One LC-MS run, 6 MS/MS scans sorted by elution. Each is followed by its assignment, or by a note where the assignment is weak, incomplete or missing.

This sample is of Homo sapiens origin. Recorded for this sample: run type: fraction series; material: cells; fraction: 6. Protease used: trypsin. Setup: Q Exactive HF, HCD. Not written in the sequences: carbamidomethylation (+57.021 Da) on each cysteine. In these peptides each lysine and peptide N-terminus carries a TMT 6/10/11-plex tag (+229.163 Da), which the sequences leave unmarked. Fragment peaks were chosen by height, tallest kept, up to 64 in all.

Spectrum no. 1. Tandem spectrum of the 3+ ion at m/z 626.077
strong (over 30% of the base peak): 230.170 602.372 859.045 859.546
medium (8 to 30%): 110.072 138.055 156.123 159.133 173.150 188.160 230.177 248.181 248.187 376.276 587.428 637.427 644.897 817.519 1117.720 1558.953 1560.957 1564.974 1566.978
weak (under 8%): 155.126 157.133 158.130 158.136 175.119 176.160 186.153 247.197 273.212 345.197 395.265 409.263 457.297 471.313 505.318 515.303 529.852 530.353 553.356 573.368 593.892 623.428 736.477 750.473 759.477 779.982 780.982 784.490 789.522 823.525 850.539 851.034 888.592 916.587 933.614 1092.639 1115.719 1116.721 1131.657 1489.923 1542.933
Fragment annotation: y1 (376.276), y2 (505.318), y3 (602.372), y5^2 (529.852), y7^2 (644.897), b1 (587.428), b3 (817.519), b3^2 (409.263), b4 (916.587), b5^2 (637.427), b7^2 (750.473), y4-H2O^2 (471.313), a3 (789.522), a4 (888.592), intact tag (230.170), y5^2 iso1 (530.353)
Proposed peptide: KTEVKPEK as its M+1 isotope 0.99

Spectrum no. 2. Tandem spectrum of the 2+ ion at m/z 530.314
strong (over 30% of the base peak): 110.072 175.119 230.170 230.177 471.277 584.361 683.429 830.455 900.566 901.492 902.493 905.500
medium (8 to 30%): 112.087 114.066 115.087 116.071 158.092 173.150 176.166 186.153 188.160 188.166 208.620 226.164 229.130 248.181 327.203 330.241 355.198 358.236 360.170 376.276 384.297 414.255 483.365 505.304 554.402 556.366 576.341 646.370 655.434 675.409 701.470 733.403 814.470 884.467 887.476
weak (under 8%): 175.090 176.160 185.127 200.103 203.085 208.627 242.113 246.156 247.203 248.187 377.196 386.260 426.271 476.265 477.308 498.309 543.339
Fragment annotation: y1 (175.119), y2 (246.156), y3 (377.196), y4 (476.265), y6 (646.370), y7 (733.403), b2 (414.255), b3 (471.277), b4 (584.361), b5 (683.429), b6 (814.470), y1-NH3 (158.092), y2-NH3 (229.130), y3-NH3 (360.170), a2 (386.260), a4 (556.366), a5 (655.434), imm. R-NH3 (112.087), intact tag (230.170)
Proposed peptide: PSGLVMAR 0.99

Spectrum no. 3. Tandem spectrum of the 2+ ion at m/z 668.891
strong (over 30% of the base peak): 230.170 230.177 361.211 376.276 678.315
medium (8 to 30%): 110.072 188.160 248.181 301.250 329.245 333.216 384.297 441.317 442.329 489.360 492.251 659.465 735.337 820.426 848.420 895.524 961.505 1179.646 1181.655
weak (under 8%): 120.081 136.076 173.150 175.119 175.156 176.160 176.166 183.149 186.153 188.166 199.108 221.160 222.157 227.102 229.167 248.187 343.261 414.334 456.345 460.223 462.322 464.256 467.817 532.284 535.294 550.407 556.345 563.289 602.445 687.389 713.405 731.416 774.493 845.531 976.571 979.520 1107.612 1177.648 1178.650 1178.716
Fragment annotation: y1 (376.276), y2 (489.360), y3 (602.445), y4 (659.465), y5 (774.493), y6 (845.531), y7 (976.571), b1 (361.211), b2 (492.251), b3 (563.289), b4 (678.315), b5 (735.337), b6 (848.420), b7 (961.505), a1 (333.216), a2 (464.256), a3 (535.294), a6 (820.426), intact tag (230.170)
Proposed peptide: MMAN[Deamidated]GILK 0.99

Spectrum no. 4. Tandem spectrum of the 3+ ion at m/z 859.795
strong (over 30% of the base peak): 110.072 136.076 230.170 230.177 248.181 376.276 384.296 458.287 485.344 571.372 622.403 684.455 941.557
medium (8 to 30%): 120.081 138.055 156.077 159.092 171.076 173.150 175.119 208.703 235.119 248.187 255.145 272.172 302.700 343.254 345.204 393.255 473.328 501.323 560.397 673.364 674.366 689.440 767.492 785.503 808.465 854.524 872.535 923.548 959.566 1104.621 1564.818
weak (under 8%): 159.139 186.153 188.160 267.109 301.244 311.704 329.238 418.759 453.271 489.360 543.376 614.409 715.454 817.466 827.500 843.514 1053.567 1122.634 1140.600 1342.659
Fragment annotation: y1 (376.276), y2 (489.360), y3 (560.397), y4 (689.440), b1 (329.238), b3 (501.323), b4 (614.409), b5 (715.454), b6 (843.514), a1 (301.244), a3 (473.328), imm. H (110.072), intact tag (230.170)
Proposed peptide: VTALTQM[Oxidation]ESACVTIHEALK as its M+1 isotope 0.40; else VTALTQ[Deamidated]M[Oxidation]ESACVTIHEALK 0.35; else another sequence or form 0.25
Deamidation and a 13C precursor both add about 1 Da.

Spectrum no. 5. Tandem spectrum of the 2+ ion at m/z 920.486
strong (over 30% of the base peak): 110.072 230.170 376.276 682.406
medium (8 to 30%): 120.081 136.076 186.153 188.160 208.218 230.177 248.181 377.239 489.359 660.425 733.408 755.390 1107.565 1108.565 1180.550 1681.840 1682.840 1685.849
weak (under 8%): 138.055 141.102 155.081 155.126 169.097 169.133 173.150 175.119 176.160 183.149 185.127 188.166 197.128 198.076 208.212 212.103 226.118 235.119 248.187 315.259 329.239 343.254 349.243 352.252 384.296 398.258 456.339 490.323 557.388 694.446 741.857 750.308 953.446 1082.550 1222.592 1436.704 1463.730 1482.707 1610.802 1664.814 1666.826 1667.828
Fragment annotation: y1 (376.276), y2 (489.359), y4 (660.425), y7 (1107.565), y8 (1222.592), y10 (1463.730), b1 (377.239), b2 (490.323), b4 (733.408), b7 (1180.550), a1 (349.243), imm. F (120.081), imm. Y (136.076), intact tag (230.170), y7 iso1 (1108.565)
Proposed peptide: FLQDYFDGNLK with a sodium ion in place of a proton (+21.982 Da) (unlocalised) 0.90

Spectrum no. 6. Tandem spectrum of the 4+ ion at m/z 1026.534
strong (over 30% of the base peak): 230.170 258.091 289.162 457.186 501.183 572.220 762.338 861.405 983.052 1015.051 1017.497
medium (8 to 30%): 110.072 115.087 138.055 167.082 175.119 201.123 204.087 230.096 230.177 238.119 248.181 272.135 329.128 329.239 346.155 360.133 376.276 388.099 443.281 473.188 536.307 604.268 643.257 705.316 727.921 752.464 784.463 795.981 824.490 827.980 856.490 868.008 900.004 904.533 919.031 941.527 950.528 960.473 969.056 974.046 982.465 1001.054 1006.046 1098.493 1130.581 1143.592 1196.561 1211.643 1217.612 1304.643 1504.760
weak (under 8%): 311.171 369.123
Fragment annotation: y1 (175.119), y2 (289.162), y5 (604.268), y6 (705.316), y7 (762.338), y8 (861.405), y9 (960.473), y10 (1017.497), y11 (1130.581), y12 (1217.612), y13 (1304.643), y15 (1504.760), b1 (329.239), b2 (443.281), b12^2 (727.921), b13^2 (784.463), b14^2 (827.980), b15^2 (856.490), b16^2 (900.004), b17^2 (950.528), b18^2 (1015.051), b20^2 (1143.592), y2-NH3 (272.135), b17-H2O^2 (941.527), b18-H2O^2 (1006.046), int(VT) (201.123), int(PC-CO) (230.096), int(PC) (258.091), int(PCA) (329.128), int(CAQ) (360.133), int(PCAQ) (457.186), intact tag (230.170)
Proposed peptide: VNVTVRPGLAM[Oxidation]ALSGSTEPCAQLSISSIGVVGTAEDNR as its M+1 isotope 0.65; else VNVTVRP[Oxidation]GLAMALSGSTEPCAQLSISSIGVVGTAEDNR as its M+1 isotope 0.35
The peaks do not settle the modification site.